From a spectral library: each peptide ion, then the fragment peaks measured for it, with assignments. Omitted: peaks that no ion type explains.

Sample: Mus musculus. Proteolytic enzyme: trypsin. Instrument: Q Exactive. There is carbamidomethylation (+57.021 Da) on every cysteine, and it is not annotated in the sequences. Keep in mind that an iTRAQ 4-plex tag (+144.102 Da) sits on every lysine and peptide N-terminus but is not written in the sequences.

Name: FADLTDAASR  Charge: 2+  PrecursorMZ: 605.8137
919.45 | 0.29 (y9)
848.41 | 0.14 (y8)
807.40 | 0.18 (b6)
733.38 | 0.43 (y7)
620.30 | 0.14 (y6)
591.33 | 0.12 (b4)
478.24 | 0.51 (b3)
404.23 | 1.00 (y4)
363.22 | 0.06 (b2)
316.16 | 0.06 (y3-NH3)
292.18 | 0.14 (b1)
245.12 | 0.20 (y2-NH3)
175.12 | 0.97 (y1)
158.09 | 0.27 (y1-NH3)
145.11 | 0.56 (cleaved tag)
120.08 | 0.21 (immonium F)
112.09 | 0.15 (immonium R-NH3)
P(correct): 0.99